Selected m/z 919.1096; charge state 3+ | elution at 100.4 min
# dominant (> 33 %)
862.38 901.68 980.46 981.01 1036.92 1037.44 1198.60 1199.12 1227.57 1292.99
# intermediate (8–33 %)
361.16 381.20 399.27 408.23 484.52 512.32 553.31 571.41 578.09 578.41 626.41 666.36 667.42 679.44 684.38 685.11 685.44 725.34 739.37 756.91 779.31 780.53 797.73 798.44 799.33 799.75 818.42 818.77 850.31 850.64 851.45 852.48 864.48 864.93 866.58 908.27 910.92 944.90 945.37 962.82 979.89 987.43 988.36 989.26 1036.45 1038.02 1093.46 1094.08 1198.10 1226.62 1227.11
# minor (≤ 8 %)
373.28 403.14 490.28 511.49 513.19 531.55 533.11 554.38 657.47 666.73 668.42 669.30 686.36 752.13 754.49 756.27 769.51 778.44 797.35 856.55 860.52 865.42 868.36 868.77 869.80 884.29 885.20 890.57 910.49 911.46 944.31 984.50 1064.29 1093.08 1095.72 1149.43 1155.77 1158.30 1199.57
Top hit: ATMGPLIIAC(cam)SEGGTSIEDLAASHPEK
Probability correct: 90%
Next best: -
Formula: C116H191N31O42S2
Calculated monoisotopic mass: 2754.3204 Da
Error: -4.9 ppm
Share of listed intensity explained: 21%
Bonds covered: 10 of 26
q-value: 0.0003
Source protein: Succinate--CoA ligase [ADP-forming] subunit beta, mitochondrial (AB1Y20_012621, A0AB34IL53)
Protein positions: 141-167
Taxon: Prymnesium parvum
Measured neutral mass: 2754.307 Da
Order not fixed by the main ion series: A1-M3, P5-L6, S11-E18, D19-L20, A21-H24, P25-K27
Annotated peaks:
1036.92: y20++
684.38: b7
666.36: b7-H2O
799.33: y23+++
979.89: y19++
944.90: y18++
1093.46: y21++
553.31: b6-H2O
818.42: y24+++
864.48: y17++
571.41: b6
1198.10: y23++
484.52: y9++
1226.62: y24++ or b12-H2O
361.16: b4
739.37: y7
797.35: b8
868.36: b9
554.38: b6-H2O M+1
373.28: y3

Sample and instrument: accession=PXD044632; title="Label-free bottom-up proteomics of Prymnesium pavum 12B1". Sample origin: Prymnesium parvum. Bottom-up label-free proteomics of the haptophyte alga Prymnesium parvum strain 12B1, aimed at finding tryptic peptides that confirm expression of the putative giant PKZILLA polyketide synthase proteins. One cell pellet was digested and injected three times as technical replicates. Sample details: strain: 12B1; material: lyophilized cell pellet; extract: tryptic peptides (urea/SDS lysate). Digestion enzyme: trypsin. Fragmentation: CID; instrument: Orbitrap Fusion. The fragment scans are low resolution (about ±0.5 m/z).